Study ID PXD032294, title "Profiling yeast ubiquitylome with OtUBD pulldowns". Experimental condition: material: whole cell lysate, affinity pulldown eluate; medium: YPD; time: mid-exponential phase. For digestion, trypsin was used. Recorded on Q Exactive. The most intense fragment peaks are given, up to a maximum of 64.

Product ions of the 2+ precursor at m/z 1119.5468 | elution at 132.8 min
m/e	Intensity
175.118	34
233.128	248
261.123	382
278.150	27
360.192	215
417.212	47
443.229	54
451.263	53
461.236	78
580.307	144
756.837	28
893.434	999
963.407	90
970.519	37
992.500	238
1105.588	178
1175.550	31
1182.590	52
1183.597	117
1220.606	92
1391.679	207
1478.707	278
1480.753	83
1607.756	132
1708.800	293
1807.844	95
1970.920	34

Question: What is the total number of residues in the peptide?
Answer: 20 residues.

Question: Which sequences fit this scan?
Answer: {"GIPYVTESGNDIVPTDELYR": "99%"}

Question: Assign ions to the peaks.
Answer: 175.118 y1+, 451.263 y3+, 580.307 y4+, 893.434 y7+, 992.500 y8+, 1105.588 y9+, 1220.606 y10+, 1391.679 y12+, 1478.707 y13+, 1607.756 y14+, 1708.800 y15+, 1807.844 y16+, 1970.920 y17+, 233.128 internal PY-CO, 261.123 internal PY, 360.192 internal PYV, 461.236 internal PYVT